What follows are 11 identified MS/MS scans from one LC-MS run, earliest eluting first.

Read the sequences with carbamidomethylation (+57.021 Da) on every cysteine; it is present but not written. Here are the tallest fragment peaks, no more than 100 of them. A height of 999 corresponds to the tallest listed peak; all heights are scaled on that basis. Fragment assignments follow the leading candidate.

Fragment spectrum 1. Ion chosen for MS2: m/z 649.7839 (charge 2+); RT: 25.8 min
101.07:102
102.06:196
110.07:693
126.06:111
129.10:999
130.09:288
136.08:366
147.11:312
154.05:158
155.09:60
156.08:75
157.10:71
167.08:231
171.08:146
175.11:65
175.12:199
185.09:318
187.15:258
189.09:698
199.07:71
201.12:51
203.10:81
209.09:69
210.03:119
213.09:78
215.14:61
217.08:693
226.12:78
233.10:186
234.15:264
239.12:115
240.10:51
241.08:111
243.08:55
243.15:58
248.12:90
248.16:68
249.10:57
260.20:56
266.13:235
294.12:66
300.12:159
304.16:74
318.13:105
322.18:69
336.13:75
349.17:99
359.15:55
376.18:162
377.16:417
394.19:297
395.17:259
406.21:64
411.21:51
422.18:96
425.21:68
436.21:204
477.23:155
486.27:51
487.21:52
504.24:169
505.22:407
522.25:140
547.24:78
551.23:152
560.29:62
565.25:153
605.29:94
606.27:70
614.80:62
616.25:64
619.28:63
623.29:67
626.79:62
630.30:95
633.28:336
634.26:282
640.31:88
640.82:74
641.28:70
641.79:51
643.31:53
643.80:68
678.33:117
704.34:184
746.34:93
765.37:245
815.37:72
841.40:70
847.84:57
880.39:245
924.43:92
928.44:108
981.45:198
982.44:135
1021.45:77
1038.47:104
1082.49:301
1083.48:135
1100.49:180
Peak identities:
102.06  immonium E
129.10  y1-H2O
130.09  y1-NH3
147.11  y1
189.09  a2
199.07  b2-H2O
217.08  b2
234.15  y2
300.12  b3-H2O
318.13  b3
349.17  y3
436.21  y4
547.24  y5-H2O
565.25  y5
606.27  y11++
641.28  precursor-NH3++
678.33  y6
765.37  y7
880.39  y8
981.45  y9
1082.49  y10
First choice: SETTDSLESDSK (99%)

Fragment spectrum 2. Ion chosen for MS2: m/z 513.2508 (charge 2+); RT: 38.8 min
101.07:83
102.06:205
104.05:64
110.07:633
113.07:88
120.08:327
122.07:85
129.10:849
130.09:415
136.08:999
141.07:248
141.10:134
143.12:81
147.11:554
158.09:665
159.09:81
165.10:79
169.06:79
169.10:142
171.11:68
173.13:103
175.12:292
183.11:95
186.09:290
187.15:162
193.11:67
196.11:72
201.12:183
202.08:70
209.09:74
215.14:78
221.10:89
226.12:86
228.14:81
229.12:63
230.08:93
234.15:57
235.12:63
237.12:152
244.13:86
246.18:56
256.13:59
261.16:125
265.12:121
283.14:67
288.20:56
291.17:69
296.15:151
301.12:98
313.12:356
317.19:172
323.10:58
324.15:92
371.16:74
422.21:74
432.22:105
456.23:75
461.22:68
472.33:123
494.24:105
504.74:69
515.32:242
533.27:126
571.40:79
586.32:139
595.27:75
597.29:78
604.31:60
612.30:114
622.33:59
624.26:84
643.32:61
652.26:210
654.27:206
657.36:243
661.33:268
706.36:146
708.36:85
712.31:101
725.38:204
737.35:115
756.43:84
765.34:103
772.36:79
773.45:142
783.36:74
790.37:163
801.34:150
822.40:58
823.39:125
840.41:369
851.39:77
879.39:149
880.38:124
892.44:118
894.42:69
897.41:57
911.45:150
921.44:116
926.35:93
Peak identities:
129.10  y1-H2O
130.09  y1-NH3
147.11  y1
158.09  a2
169.06  b2-NH3
186.09  b2
244.13  y2-NH3
261.16  y2
301.12  b3
456.23  y8++
504.74  precursor-NH3++
595.27  y5-NH3
612.30  y5
624.26  a6
652.26  b6
708.36  y6-NH3
725.38  y6
737.35  a7
765.34  b7
822.40  y7-H2O
823.39  y7-NH3
840.41  y7
851.39  a8
879.39  b8
894.42  y8-NH3
911.45  y8
First choice: NADLSELNK with a sodium ion in place of a proton (+21.982 Da); the site is not settled (90%)

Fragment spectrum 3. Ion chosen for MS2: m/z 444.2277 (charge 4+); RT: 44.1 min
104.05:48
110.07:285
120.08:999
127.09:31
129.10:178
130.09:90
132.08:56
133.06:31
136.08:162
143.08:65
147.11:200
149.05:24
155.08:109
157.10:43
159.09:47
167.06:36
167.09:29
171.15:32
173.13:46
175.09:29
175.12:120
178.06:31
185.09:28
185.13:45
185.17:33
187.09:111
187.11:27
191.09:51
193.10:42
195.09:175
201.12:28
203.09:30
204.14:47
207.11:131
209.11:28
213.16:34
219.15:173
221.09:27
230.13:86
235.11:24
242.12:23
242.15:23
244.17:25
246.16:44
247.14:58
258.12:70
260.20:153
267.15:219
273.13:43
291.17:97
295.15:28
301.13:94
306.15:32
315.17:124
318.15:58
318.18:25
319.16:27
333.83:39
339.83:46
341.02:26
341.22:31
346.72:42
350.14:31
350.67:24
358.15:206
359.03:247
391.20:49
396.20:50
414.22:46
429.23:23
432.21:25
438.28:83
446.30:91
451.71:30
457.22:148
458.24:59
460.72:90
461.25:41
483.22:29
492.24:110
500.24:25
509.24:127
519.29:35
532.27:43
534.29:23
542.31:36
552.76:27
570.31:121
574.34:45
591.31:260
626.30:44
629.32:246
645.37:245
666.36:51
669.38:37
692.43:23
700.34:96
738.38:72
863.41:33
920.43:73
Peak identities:
110.07  immonium H
136.08  immonium Y
167.09  a2
175.12  y1
195.09  b2
242.12  int SPG
306.15  y5-H2O++
318.15  int PGY
339.83  y9+++
350.67  y6++
358.15  b3
391.20  y3
432.21  y7++
451.71  y8-H2O++
457.22  b4
460.72  y8++
492.24  y4
500.24  y9-H2O++
509.24  y9++
542.31  a5
552.76  y10++
570.31  b5
669.38  b6
700.34  y6
863.41  y7
920.43  y8
First choice: GHYVLVSPGYAHTSER picked at isotope +1 (99%)

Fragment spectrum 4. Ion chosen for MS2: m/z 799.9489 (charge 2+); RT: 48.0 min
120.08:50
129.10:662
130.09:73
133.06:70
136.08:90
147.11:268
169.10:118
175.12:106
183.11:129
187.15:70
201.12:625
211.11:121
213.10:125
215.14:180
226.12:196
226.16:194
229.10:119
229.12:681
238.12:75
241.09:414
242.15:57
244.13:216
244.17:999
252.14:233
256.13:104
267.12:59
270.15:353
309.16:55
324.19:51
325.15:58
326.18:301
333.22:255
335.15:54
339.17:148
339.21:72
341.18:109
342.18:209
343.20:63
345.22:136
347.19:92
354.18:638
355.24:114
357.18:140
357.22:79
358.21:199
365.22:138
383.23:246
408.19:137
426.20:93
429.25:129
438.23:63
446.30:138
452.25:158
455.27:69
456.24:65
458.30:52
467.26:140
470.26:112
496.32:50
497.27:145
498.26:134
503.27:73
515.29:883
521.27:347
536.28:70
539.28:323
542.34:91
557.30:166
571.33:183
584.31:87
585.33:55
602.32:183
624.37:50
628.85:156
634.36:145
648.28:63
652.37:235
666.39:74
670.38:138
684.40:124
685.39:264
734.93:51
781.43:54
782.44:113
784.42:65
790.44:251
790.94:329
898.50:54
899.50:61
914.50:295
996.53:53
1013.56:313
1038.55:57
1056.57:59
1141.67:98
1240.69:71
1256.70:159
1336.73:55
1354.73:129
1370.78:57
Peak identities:
129.10  y1-H2O
130.09  y1-NH3
147.11  y1
201.12  a2
211.11  b2-H2O
226.16  y2-H2O
229.12  b2
244.17  y2
324.19  b3-H2O
341.18  y3-NH3
357.22  int IDK
358.21  y3
429.25  y4
542.34  y5
571.33  y10++
585.33  b5
628.85  y11++
666.39  b6-H2O
684.40  b6
685.39  y12++
734.93  y13++
782.44  y7-NH3
790.44  precursor-H2O++
790.94  precursor-NH3++
914.50  y8
996.53  y9-NH3
1013.56  y9
1038.55  b9-H2O
1056.57  b9
1141.67  y10
1240.69  b11
1256.70  y11
1336.73  b12-H2O
1354.73  b12
First choice: EVIDKVDKEIANPK picked at isotope +1 (99%)

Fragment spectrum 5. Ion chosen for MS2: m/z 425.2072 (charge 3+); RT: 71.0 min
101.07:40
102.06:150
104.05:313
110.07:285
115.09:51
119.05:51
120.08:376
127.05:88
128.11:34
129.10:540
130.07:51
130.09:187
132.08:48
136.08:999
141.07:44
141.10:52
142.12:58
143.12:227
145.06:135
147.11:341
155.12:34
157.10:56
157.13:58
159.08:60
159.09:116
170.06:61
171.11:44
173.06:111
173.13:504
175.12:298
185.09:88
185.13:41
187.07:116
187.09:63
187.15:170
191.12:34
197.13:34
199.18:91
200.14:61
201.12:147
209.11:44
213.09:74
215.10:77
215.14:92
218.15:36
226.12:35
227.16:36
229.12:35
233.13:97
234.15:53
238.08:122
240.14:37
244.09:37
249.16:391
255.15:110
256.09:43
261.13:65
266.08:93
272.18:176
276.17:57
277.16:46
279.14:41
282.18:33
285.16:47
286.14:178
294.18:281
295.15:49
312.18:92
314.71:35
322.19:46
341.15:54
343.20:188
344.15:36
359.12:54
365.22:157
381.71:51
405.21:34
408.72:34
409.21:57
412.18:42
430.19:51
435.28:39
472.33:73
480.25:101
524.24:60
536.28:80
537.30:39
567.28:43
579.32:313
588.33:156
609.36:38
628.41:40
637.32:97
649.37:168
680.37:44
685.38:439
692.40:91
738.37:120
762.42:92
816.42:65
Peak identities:
102.06  immonium E
104.05  immonium M
110.07  immonium H
136.08  immonium Y
145.06  a2
173.06  b2
175.12  y1
244.09  int GEG
286.14  int EGV
295.15  y2-NH3
312.18  y2
343.20  y5++
359.12  b4
408.72  y6++
588.33  y4
685.38  y5
816.42  y6
First choice: N[Deamidated]GEGVMPYLHR (98%)

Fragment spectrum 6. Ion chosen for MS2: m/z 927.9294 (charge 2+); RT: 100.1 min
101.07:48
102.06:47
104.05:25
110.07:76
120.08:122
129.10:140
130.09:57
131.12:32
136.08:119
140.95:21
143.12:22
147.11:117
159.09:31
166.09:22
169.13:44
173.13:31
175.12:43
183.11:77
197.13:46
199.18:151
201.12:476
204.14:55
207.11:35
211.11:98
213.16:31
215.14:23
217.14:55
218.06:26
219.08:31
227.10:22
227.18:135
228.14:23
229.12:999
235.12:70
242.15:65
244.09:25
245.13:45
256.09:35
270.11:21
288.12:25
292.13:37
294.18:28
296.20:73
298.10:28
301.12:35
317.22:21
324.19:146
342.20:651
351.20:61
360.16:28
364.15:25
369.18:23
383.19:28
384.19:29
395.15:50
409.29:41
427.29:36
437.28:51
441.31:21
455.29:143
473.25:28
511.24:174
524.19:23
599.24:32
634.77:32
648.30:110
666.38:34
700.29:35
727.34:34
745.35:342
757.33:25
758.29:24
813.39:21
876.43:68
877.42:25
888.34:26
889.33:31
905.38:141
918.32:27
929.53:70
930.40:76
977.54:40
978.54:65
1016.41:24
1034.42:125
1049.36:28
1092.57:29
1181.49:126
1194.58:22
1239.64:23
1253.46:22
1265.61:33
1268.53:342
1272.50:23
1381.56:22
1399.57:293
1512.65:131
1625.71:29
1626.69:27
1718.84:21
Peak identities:
102.06  a1
104.05  immonium M
110.07  immonium H
120.08  immonium F
129.10  y1-H2O
130.09  y1-NH3
147.11  y1
199.18  int II-CO
201.12  a2
211.11  b2-H2O
213.16  int VI
217.14  int IM-CO
218.06  int CG
219.08  int MS
227.18  int II
229.12  b2
235.12  int PH
245.13  int IM
294.18  y2
298.10  int HC
324.19  b3-H2O
342.20  b3
351.20  y3
364.15  int SFE
395.15  int CPH
427.29  a4
437.28  b4-H2O
455.29  b4
511.24  y4
599.24  int PHCGF
634.77  y10++
648.30  y5
700.29  y11++
745.35  y6
905.38  y7
1016.41  y8-H2O
1034.42  y8
1181.49  y9
1268.53  y10
1381.56  y11-H2O
1399.57  y11
1512.65  y12
First choice: EVIIMSFECPHCGFK picked at isotope +1 (99%)

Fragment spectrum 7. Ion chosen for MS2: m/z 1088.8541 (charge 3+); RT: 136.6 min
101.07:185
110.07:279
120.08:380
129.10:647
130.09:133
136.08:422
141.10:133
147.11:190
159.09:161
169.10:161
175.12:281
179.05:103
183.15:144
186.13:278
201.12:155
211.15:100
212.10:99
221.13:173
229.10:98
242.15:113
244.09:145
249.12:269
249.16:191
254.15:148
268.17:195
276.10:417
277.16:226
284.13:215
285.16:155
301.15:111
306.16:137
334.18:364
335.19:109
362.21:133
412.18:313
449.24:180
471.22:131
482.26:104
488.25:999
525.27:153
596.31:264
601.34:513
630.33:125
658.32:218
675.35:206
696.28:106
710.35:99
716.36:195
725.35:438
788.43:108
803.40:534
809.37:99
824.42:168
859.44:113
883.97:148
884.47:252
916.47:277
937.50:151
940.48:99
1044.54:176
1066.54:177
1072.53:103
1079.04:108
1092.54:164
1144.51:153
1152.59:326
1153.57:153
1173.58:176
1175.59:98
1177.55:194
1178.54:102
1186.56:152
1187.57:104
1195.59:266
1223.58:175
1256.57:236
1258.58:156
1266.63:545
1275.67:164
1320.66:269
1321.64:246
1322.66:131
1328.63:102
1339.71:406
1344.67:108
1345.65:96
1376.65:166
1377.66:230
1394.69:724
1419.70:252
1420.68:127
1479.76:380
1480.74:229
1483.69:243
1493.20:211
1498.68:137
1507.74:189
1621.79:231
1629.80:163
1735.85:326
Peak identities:
101.07  immonium Q
120.08  immonium F
136.08  immonium Y
175.12  y1
284.13  int PAD
412.18  int PADQ
471.22  y4-NH3
488.25  y4
525.27  int PADQI
601.34  y5
716.36  y6
803.40  y7
916.47  y8
1044.54  y9
1173.58  y10
1256.57  b10
1320.66  y11
1328.63  y22-NH3++
1377.66  y23-H2O++
1483.69  y12
First choice: TKDFVNDYCLPADQIYFEQLSDIPSER picked at isotope +1 (90%)

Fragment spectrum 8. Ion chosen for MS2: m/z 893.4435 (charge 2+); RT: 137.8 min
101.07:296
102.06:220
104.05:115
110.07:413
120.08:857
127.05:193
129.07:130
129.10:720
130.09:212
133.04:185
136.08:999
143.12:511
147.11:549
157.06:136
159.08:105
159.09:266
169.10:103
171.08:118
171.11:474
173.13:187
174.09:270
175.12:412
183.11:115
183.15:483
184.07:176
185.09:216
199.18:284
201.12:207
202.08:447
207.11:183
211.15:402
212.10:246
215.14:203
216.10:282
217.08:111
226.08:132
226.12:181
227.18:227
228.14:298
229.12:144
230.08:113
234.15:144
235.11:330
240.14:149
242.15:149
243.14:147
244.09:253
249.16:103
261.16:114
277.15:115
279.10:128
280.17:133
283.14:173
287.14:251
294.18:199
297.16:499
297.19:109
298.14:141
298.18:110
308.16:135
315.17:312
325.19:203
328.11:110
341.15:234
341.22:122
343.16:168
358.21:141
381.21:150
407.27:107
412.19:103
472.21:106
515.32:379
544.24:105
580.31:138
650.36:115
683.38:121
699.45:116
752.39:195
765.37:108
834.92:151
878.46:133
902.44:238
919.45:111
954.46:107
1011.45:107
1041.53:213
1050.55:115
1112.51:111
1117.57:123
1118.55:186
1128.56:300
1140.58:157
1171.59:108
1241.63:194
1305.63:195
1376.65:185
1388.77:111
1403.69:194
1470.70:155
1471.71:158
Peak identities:
102.06  immonium E
120.08  immonium F
129.10  y1-H2O
130.09  y1-NH3
136.08  immonium Y
147.11  y1
174.09  a2
184.07  b2-H2O
202.08  b2
277.15  y2-NH3
294.18  y2
297.16  b3-H2O
298.14  b3-NH3
315.17  b3
343.16  int IND
407.27  y3
412.19  b4-NH3
544.24  b5
650.36  y5
765.37  y6
878.46  y7
1041.53  y8
1128.56  y9
1241.63  y10
1470.70  y12
1471.71  y12 isotope
First choice: NSINDLSYLDNELFK picked at isotope +1 (99%)

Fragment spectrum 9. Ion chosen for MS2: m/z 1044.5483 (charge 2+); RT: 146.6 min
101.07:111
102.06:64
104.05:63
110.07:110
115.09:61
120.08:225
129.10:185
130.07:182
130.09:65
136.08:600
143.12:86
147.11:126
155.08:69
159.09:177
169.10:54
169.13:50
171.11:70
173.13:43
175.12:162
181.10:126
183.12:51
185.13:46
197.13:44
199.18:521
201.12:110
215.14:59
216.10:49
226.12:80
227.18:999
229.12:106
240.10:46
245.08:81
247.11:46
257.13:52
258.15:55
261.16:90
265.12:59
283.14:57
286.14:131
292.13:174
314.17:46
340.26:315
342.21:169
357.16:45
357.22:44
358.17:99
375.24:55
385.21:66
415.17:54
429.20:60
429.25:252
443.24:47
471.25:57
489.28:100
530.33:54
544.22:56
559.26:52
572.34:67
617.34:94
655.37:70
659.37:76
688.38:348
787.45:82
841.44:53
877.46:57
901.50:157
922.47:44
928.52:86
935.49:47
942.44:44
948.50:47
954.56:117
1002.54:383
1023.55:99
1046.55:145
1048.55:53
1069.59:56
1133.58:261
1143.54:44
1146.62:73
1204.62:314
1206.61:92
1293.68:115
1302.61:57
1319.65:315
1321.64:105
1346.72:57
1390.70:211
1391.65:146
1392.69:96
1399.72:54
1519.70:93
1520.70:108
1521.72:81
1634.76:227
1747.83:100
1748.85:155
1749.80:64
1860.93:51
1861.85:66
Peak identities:
101.07  immonium Q
102.06  immonium E
104.05  immonium M
143.12  int VA-CO
171.11  int VA
173.13  int SL-CO
175.12  y1
183.12  int SL-H2O
199.18  a2
201.12  int SL
216.10  int TN
227.18  b2
229.12  int LD
245.08  int DE
340.26  b3
342.21  int ILD
358.17  int LDE
375.24  y3
429.20  int LDEA
471.25  int ILDE
489.28  y4
617.34  y5
688.38  y6
787.45  y7
901.50  y8
1002.54  y9
1133.58  y10
1204.62  y11
1302.61  y12-NH3
1319.65  y12
1390.70  y13
1399.72  b13
1634.76  y15
1747.83  y16
1860.93  y17
First choice: LIILDEADAMTNVAQNSLR picked at isotope +1 (99%)

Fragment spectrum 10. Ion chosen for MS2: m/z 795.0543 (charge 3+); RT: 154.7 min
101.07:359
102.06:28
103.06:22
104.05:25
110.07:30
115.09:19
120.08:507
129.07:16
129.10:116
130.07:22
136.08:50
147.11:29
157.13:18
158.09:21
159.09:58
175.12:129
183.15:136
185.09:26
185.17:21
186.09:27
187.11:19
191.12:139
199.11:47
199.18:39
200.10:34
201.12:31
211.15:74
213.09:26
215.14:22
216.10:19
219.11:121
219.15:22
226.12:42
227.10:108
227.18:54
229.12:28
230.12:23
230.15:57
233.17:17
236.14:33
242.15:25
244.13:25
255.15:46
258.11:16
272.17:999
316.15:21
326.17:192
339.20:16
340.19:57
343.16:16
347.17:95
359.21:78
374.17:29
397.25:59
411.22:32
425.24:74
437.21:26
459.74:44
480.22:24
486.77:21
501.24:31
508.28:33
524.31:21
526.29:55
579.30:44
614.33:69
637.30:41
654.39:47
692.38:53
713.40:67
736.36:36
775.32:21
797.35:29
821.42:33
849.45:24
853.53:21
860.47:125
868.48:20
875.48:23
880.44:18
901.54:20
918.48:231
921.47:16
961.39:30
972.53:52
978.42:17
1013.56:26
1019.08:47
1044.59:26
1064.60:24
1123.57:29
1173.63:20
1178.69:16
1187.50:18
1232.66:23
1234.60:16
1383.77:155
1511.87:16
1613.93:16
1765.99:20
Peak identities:
101.07  a1
102.06  immonium E
104.05  immonium M
110.07  immonium H
120.08  immonium F
158.09  y1-NH3
159.09  immonium W
175.12  y1
230.12  a2
258.11  b2
340.19  int IPE
374.17  int PEF
459.74  y8++
480.22  y4
579.30  y5
692.38  y6
775.32  b6-NH3
821.42  y7
918.48  y8
921.47  y15++
961.39  b7-NH3
978.42  b7
1187.50  b9-NH3
First choice: QEWPHNWPEFIPEIVMSSR picked at isotope +1 (98%)

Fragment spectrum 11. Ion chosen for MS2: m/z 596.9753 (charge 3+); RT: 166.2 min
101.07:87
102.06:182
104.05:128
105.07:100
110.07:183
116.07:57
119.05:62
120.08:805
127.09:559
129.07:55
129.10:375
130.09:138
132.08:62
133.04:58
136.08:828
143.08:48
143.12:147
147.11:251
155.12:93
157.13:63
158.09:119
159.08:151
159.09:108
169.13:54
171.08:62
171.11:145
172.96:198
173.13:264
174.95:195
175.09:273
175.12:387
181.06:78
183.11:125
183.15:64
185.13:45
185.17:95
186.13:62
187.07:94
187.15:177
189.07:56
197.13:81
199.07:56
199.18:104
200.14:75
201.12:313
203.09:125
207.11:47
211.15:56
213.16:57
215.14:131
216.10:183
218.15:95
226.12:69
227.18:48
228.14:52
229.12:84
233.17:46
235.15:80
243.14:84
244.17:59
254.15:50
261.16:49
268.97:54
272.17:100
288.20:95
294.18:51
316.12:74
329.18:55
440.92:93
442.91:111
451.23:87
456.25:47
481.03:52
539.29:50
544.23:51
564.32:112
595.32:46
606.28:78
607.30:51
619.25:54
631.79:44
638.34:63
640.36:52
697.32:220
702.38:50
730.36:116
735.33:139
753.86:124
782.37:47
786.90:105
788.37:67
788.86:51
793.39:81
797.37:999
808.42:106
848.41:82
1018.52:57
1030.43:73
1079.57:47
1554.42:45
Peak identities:
101.07  immonium Q
102.06  immonium E
158.09  y1-NH3
159.08  a2
175.12  y1
187.07  b2
316.12  b3
544.23  b5
606.28  y5
735.33  y6
848.41  y7
1018.52  y9
First choice: DAEIDIIGLLESDTQR picked at isotope +1 (90%)

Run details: The biological material was derived from Candida albicans. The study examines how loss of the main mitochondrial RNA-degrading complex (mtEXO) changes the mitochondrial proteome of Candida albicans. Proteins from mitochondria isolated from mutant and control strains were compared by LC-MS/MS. The sample: material: isolated mitochondria; extract: FASP trypsin digest. Proteolysis was carried out with trypsin. Precursors were fragmented using HCD; instrument: LTQ Orbitrap Elite.